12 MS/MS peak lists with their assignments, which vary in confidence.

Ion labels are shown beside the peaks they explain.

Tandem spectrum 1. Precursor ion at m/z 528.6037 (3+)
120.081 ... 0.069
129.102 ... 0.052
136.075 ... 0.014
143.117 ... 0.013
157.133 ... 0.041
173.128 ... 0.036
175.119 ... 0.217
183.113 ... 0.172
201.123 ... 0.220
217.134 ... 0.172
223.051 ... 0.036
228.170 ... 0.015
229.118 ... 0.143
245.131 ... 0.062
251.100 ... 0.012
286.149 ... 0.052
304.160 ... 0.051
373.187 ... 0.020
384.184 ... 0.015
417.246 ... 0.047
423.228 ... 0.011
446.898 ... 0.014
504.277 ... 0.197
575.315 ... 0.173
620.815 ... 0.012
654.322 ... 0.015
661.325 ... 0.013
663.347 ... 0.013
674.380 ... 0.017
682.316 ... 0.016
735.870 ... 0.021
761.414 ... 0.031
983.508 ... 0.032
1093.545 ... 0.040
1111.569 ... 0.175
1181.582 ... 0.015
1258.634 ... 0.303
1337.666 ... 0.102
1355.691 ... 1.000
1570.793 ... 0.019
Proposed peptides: none found

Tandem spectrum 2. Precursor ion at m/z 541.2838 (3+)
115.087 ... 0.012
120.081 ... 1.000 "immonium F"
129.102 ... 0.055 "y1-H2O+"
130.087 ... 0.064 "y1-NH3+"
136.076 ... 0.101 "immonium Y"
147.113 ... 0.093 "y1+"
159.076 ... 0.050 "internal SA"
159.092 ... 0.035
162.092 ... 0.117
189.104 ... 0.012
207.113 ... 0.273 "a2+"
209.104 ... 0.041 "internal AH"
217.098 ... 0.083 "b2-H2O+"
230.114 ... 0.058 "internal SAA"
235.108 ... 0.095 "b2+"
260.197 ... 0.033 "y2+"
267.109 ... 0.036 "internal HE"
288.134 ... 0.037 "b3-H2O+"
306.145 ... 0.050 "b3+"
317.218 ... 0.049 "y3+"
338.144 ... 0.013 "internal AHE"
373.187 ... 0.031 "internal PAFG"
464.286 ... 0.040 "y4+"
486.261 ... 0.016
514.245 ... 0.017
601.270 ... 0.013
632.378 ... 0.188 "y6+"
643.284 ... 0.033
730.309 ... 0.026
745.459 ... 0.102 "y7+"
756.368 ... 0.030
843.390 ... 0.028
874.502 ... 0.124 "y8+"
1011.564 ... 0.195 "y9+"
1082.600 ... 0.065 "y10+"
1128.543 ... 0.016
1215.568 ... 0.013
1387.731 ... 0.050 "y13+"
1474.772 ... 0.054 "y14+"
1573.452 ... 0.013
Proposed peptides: {"FSAAYAHELPAFGIK": "very strong, 99%"}

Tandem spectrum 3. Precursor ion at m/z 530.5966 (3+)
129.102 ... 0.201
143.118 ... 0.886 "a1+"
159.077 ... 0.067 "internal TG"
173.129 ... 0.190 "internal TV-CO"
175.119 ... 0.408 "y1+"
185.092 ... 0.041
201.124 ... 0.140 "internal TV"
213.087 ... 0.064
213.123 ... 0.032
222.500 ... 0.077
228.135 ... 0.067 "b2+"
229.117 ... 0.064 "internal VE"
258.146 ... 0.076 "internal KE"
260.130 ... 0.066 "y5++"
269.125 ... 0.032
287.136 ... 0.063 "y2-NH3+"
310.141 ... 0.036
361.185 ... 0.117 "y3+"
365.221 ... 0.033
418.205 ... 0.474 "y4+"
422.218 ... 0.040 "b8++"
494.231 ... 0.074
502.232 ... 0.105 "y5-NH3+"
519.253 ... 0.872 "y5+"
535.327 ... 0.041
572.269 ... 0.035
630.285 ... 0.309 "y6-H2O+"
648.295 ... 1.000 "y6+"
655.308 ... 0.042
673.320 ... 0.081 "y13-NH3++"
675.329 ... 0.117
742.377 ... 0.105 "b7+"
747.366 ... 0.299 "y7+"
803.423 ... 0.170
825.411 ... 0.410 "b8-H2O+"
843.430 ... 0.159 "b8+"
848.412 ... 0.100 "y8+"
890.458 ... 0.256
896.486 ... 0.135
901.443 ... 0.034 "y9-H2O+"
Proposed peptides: {"(cam)-IGKEEGATVETGGER": "moderate, 65%", "another sequence or form": "very weak, 35%"}

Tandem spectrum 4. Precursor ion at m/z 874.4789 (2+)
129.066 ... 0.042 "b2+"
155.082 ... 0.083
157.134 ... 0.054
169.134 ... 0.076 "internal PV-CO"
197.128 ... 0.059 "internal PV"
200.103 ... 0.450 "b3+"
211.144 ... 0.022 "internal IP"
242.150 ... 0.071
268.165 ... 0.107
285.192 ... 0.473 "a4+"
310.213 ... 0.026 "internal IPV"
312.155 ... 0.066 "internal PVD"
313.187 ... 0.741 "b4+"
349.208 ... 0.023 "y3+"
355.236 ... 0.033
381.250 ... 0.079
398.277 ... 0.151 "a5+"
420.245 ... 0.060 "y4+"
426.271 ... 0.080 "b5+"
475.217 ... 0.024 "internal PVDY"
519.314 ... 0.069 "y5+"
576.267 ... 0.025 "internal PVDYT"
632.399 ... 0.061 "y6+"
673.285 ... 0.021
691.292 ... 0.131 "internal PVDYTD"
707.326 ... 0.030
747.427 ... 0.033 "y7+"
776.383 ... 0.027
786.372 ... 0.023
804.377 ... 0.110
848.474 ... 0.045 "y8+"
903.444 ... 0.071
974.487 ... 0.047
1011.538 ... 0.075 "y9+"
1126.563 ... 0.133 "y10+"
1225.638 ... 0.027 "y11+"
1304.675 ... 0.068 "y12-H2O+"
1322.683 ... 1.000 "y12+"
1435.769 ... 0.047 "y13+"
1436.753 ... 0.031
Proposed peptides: {"GAAIIPVDYTDIVATTK": "very strong, 99%"}

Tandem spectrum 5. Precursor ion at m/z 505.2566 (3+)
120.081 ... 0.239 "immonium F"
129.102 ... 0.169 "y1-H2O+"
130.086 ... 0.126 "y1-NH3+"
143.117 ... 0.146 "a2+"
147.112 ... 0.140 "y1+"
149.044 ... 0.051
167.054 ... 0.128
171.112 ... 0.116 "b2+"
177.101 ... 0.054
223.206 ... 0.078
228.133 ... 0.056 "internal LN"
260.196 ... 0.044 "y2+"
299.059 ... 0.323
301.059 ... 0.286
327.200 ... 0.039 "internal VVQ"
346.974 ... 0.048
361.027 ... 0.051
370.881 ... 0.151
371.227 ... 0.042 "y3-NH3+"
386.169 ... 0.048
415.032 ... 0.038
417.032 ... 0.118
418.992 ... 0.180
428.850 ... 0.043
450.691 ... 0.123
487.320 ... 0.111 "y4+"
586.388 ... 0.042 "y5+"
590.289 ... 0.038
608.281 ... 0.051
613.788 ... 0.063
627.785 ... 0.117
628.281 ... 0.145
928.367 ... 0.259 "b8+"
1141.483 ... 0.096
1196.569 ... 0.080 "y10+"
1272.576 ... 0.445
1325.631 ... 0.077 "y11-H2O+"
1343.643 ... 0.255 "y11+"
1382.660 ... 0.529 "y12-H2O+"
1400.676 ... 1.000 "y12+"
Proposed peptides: {"LGFLNESEVVQLK plus a calcium ion in place of two protons (+37.947 Da), site not determined": "strong, 90%"}

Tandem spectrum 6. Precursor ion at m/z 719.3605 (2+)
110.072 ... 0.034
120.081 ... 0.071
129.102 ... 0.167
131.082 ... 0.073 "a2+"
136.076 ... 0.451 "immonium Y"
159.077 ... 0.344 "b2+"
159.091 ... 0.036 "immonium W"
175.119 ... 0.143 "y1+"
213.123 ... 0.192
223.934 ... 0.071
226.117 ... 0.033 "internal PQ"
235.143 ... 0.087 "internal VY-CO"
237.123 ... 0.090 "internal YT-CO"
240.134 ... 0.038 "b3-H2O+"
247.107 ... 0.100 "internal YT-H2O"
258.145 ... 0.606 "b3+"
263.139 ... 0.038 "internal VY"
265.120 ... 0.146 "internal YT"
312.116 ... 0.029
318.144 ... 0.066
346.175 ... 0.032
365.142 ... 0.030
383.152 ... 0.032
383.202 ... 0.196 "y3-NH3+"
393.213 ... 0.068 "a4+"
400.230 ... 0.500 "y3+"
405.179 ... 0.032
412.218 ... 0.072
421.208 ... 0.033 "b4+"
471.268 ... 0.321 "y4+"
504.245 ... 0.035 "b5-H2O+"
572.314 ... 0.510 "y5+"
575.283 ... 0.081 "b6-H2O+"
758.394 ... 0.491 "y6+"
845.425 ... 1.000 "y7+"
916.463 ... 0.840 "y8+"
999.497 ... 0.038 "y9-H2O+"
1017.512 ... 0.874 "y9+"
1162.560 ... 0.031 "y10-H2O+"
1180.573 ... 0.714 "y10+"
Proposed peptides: {"TGVYTASWTAPQR": "very strong, 99%"}

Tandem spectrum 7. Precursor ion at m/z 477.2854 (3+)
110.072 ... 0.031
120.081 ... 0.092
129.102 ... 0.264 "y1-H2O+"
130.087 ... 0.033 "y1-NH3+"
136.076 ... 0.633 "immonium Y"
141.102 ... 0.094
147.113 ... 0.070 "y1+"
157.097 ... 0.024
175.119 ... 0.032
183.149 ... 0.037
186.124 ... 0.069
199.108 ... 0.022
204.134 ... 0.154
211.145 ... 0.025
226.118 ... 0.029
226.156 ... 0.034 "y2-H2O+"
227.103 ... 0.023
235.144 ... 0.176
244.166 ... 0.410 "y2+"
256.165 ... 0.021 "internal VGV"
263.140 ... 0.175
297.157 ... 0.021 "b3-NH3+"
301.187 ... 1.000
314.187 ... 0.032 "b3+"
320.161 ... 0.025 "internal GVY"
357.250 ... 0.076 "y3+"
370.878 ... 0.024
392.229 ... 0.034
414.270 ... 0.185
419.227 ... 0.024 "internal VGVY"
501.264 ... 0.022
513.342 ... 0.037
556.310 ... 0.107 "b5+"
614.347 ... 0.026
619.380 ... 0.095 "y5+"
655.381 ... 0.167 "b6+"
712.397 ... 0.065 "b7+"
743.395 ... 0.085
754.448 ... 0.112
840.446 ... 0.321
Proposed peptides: {"(cam)-AGKLEVGVYVIPK": "moderate, 70%", "another sequence or form": "very weak, 30%"}

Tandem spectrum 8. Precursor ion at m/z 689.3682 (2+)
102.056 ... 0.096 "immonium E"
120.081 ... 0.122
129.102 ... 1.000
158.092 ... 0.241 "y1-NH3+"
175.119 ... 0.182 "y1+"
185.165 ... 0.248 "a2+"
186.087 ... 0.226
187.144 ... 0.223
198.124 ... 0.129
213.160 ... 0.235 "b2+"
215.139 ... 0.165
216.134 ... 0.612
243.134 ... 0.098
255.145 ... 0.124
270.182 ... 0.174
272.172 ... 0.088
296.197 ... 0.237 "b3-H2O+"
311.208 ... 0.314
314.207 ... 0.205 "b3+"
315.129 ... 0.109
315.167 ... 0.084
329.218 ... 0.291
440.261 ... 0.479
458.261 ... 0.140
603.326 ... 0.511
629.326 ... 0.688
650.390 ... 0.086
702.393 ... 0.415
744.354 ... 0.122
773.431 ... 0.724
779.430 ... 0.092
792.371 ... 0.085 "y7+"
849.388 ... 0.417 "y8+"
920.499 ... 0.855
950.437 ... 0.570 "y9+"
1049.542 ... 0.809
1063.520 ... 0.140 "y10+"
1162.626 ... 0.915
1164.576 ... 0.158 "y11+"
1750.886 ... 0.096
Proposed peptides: {"VLTITGGC(cam)EAISR via the M+1 peak": "very strong, 99%"}

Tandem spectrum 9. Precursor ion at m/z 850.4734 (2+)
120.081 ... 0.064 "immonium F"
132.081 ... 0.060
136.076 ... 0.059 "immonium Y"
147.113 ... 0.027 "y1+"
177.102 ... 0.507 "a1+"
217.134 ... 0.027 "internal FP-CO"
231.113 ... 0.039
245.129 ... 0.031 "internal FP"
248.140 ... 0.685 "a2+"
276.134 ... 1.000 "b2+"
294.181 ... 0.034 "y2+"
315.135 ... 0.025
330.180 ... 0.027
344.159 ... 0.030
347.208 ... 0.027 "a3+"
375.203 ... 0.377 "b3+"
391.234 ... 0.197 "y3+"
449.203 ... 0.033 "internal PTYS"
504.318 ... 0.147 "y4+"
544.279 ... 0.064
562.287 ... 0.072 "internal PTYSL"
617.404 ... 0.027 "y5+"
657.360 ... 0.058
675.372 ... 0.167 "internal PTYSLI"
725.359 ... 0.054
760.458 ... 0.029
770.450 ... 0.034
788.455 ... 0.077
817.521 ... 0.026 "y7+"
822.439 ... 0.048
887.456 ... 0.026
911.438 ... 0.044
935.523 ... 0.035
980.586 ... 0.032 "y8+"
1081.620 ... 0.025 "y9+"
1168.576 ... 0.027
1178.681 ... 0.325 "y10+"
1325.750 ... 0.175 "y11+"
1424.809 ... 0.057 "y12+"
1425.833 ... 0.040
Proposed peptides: {"(cam)-FAVFPTYSLILPFK": "moderate, 75%", "another sequence or form": "very weak, 25%"}

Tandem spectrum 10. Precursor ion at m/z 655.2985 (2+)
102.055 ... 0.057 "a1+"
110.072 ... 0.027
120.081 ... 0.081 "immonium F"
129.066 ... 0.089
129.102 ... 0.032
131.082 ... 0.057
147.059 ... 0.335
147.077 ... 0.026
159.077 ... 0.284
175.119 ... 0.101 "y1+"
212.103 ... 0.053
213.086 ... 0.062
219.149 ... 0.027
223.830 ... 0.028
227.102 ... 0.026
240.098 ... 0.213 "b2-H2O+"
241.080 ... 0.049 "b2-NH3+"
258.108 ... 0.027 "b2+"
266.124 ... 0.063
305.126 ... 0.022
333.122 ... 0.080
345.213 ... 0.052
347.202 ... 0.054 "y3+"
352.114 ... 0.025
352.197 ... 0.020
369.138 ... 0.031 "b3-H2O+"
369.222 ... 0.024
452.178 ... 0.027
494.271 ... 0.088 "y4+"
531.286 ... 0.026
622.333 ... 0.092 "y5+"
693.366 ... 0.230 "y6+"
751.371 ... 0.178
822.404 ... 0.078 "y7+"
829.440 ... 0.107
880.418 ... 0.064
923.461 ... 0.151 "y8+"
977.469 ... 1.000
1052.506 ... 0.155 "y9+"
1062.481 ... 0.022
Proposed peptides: {"EQETEAQFTAR": "strong, 90%"}

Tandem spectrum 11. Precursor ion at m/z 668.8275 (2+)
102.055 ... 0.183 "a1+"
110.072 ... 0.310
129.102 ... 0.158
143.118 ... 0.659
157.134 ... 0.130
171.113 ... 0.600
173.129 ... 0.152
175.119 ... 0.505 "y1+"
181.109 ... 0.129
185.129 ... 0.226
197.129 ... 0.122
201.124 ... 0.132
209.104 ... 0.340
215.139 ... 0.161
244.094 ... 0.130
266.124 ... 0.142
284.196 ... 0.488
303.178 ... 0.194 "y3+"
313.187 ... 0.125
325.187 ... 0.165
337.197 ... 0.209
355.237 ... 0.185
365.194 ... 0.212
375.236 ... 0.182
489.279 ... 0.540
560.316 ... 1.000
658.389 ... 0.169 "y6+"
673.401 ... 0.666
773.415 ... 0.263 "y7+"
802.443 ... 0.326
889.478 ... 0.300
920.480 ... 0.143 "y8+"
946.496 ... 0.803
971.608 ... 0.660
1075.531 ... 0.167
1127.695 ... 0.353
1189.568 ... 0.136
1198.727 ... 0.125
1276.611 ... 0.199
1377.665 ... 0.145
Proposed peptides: {"EGETFDELIGAR": "moderate, 70%", "another sequence or form": "very weak, 30%"}

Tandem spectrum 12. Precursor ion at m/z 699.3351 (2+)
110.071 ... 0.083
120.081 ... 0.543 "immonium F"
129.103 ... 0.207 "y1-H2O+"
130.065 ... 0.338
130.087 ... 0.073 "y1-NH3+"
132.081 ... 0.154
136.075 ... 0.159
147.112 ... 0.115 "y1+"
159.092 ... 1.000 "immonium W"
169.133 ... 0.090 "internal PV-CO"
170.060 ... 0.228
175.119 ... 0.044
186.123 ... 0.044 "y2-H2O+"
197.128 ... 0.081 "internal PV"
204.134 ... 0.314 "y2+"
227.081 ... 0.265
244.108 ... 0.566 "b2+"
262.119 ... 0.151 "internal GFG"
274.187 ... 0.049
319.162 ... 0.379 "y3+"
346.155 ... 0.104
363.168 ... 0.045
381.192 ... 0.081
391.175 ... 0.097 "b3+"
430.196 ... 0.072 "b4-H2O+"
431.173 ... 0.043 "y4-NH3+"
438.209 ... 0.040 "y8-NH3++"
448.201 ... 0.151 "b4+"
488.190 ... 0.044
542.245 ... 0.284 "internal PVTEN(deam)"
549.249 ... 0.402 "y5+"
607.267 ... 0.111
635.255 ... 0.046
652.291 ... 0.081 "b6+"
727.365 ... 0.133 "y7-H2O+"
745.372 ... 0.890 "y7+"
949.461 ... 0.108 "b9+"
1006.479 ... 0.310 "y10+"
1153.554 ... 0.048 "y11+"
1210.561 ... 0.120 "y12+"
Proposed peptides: {"WGFGGFPVTEN(deam)GK via the M+1 peak": "strong, 90%"}

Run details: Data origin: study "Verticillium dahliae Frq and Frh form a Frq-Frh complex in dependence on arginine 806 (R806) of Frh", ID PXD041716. This one is from Verticillium dahliae JR2. The digestion used trypsin. Source instrument: Q Exactive HF. The software merged each recognised isotope cluster into one peak at charge 1.